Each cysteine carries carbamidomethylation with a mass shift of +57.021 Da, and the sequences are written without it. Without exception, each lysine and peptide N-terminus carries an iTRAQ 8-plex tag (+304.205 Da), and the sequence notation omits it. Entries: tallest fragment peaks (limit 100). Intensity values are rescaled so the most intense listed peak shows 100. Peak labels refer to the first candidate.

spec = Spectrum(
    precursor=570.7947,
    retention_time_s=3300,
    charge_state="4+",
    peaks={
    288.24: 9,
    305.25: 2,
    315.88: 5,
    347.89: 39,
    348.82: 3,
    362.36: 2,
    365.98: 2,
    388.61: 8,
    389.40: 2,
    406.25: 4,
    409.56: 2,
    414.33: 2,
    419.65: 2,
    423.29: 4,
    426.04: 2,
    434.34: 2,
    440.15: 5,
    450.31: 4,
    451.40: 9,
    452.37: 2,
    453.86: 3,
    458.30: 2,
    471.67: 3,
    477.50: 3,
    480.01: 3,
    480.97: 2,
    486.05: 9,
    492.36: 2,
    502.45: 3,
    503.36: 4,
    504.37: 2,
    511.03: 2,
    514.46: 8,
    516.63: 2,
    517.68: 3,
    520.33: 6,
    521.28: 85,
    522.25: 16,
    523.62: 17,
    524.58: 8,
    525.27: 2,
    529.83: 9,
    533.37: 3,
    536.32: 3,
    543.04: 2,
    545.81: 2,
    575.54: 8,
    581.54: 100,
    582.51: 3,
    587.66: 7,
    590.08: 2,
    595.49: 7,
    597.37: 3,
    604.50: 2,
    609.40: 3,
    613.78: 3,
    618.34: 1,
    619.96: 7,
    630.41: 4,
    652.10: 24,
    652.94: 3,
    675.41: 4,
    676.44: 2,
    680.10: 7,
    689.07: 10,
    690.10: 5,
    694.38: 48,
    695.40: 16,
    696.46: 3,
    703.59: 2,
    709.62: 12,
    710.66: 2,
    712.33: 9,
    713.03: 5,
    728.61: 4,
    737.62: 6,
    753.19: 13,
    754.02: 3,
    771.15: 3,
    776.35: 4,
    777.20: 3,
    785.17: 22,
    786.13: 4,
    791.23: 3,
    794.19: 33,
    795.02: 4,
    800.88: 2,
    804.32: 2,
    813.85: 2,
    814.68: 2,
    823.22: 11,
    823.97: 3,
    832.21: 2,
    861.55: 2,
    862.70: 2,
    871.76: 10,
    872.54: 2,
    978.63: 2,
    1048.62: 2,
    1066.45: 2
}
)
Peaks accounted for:
  450.31 y3 +QFR
  597.37 y4 +M[+15.9949]
  694.38 y5 +P
  347.89 y5 2+
  595.49 y9 2+
  652.10 y10 2+ +L
  709.62 y11 2+ +D
  753.19 y12 2+ +S
  406.25 b1 +T
  521.28 b2 +D
  675.41 b4 +PG
  776.35 b5 +T
  689.07 b10 2+
  794.19 b12 2+ +PL
  581.54 y15-H2O 3+
  785.17 b12-H2O 2+
  522.25 b2 iso1
  676.44 b4 iso1
  695.40 y5 iso1
  777.20 b5 iso1
Peptide candidates:
  TDPGTSDLREPLPM[+15.9949]QFR	confident, 99%
Share of listed intensity explained: 59%
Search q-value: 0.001

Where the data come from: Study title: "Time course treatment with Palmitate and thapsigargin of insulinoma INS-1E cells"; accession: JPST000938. Taxonomy: Rattus rattus. Sample conditions: material: INS-1E insulinoma cells; strain: INS-1E. Protease: trypsin. Fragmentation: CID; instrument: LTQ Orbitrap Velos. Fragment masses are of low resolution, good to about 0.5 m/z.